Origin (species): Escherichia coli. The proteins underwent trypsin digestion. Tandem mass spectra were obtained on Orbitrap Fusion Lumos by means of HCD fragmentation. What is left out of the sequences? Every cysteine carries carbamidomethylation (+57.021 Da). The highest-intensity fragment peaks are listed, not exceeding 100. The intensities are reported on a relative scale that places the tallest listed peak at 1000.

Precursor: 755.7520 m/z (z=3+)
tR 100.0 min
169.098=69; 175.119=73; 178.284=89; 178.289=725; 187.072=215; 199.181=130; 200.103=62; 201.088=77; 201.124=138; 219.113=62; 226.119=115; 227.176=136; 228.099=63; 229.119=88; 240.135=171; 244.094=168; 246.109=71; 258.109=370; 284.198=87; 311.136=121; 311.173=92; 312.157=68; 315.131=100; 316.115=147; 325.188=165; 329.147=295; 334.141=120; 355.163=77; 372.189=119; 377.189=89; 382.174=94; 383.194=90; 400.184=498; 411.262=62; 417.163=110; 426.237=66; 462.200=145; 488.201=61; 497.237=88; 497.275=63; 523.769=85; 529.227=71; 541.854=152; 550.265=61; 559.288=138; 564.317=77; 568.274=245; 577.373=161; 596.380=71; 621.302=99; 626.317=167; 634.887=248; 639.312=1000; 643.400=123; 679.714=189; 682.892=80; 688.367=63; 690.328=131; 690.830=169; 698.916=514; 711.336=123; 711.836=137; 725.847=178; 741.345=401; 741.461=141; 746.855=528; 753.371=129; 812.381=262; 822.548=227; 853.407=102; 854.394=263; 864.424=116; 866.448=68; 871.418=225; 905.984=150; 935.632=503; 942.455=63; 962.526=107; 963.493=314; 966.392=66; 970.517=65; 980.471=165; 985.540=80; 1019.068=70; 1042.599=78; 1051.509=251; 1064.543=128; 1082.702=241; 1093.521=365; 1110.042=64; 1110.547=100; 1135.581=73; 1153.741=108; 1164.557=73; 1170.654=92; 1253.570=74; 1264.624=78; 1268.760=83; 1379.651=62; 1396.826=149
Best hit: no reliable match
Precursor neutral mass: 2264.234 Da